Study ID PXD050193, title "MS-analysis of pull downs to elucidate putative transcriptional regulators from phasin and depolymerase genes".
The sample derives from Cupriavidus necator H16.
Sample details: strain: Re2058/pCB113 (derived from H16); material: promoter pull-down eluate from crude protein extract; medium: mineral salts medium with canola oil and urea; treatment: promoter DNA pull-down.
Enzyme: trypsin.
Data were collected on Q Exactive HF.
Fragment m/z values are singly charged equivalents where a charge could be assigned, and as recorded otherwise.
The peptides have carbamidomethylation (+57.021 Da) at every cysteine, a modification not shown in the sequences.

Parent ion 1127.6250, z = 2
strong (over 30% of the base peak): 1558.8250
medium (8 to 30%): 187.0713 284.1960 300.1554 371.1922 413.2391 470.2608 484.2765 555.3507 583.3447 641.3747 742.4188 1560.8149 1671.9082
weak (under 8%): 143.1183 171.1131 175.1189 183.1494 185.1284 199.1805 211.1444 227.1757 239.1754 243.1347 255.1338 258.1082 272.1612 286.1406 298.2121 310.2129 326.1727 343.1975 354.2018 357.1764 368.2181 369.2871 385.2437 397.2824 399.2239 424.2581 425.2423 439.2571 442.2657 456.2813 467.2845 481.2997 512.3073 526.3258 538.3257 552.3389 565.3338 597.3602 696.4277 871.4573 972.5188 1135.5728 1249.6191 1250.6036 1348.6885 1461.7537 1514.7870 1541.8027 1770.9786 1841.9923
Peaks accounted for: 175.12 y1 +R, 641.37 y6, 742.42 y7 +T, 871.46 y8 +E, 972.52 y9 +T, 1135.57 y10 +Y, 1249.62 y11 +N, 1348.69 y12 +V, 1461.75 y13 +I, 1558.83 y14 +P, 1671.91 y15 +L, 1770.98 y16 +V, 1841.99 y17 +A, 187.07 b2 +GE, 300.16 b3 +I, 413.24 b4 +I, 484.28 b5 +A, 583.34 b6 +V, 696.43 b7 +L, 1541.80 y14-17, 565.33 b6-18, 272.16 a3, 385.24 a4, 456.28 a5, 555.35 a6, 143.12 int. AV-28, 171.11 int. AV, 183.15 int. LP-28, 185.13 int. IA, 199.18 int. II-28, 211.14 int. LP, 227.18 int. II, 243.13 int. EI, 284.20 int. IAV, 298.21 int. IIA, 310.21 int. VLP, 397.28 int. IIAV, 424.26 int. PIVN
Top hit: GEIIAVLPIVNYTETPQAGLR (confidence 99%)
Modifications: none; Molecular formula: C102H168N26O31; Calculated mass: 2253.2369 Da; Precursor error: -0.6 ppm; Matched intensity: 76%; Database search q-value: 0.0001; Precursor neutral mass: 2253.235 Da